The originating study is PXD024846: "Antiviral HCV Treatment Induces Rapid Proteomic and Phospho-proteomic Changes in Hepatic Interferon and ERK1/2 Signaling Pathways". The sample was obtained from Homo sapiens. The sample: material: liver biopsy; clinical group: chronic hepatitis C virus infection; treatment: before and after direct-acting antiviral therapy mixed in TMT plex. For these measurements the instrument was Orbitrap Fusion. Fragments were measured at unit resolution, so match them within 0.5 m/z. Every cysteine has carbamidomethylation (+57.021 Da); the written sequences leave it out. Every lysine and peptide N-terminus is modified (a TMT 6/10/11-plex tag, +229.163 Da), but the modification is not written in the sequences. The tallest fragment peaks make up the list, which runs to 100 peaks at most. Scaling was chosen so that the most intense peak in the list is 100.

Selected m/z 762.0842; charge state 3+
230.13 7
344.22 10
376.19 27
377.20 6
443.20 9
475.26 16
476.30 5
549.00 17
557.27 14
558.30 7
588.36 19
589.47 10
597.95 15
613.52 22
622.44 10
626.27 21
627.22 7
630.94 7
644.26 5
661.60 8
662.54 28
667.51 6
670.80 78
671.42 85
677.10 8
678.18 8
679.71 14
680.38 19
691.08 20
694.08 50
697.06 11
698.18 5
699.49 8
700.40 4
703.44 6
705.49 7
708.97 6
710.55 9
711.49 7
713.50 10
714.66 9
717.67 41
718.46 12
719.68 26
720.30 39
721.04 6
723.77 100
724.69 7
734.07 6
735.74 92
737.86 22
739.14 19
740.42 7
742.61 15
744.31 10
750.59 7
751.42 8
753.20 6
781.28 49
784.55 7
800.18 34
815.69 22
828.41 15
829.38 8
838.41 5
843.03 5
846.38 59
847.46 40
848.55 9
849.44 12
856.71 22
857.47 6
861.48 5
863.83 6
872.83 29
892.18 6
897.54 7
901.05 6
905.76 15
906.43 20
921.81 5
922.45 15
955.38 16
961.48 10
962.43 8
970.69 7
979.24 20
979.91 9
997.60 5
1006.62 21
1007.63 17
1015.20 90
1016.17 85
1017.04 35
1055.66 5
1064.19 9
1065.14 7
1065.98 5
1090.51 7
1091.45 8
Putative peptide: NVNS[Phospho]LKEDEELVK, probability 0.99
Mods: phosphorylation on S4 | Chemical formula: C88[13C]12H170N20[15N]3O34P | Theoretical neutral mass: 2283.2332 Da | Precursor error: -1.1 ppm | Share of listed intensity explained: 41% | Cleavages seen: 11 of 12 | Protein's organism: Homo sapiens | Measured neutral mass: 2283.231 Da | Order taken from the database: L5-K6
Fragment matches: 344.22 = b1; 376.19 = y1; 377.20 = y1 M+1; 443.20 = b2; 475.26 = y2; 476.30 = y2 M+1; 549.00 = b6-H3PO4++; 557.27 = b3; 588.36 = y3; 597.95 = b6++; 613.52 = b7-H3PO4++; 626.27 = b4-H3PO4; 627.22 = b4-H3PO4 M+1; 662.54 = b7++; 670.80 = b8-H3PO4++; 699.49 = y4-H2O; 717.67 = y4; 720.30 = b8++; 735.74 = b9-H3PO4++; 781.28 = y9++; 784.55 = b9++; 800.18 = b10-H3PO4++; 828.41 = y5-H2O; 829.38 = y5-H2O M+1; 846.38 = y5; 847.46 = y5 M+1; 856.71 = b11-H3PO4++; 905.76 = b11++ or b12-H3PO4++; 955.38 = b12++; 961.48 = y6; 1090.51 = y7